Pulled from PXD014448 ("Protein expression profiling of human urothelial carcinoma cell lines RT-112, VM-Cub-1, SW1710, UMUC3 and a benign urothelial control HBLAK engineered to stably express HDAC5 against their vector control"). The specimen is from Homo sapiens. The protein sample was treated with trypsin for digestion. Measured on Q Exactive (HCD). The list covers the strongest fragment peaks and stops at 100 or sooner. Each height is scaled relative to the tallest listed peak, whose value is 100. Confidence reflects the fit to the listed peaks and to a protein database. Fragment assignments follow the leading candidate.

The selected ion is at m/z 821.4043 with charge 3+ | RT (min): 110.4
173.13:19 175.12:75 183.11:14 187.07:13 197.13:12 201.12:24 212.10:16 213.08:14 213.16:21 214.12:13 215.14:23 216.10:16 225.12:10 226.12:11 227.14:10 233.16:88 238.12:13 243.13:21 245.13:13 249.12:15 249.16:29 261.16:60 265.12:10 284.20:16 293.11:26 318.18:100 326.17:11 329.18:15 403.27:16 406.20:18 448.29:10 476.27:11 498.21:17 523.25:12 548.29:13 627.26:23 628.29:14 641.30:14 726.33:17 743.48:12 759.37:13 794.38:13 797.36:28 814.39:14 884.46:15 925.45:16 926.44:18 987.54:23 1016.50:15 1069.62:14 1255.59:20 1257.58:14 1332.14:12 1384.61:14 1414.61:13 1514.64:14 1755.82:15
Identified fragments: y1 +R = 175.12; y3 +C[Carbamidomethyl]Y = 498.21; y4 +E = 627.26; y5 +V = 726.33; y6 +A = 797.36; y7 +K = 925.45; y10 +NTD = 1255.59; y10++ = 628.29; y11 +E = 1384.61; y14 +ELE = 1755.82; b2 +FL = 261.16; b3 +G = 318.18; a2 = 233.16; internal-EL-CO = 215.14; internal-NT = 216.10; internal-EL-H2O = 225.12; internal-EL = 243.13; internal-YE-CO = 265.12; internal-LGL = 284.20; internal-YE = 293.11; internal-LYE = 406.20
Ranked matches:
  FLGLLYELEENTDKAVEC[Carbamidomethyl]YR	confident
Modifications: carbamidomethylation on C18; Protein match: E3 SUMO-protein ligase RanBP2 (RANBP2, P49792); Organism: Homo sapiens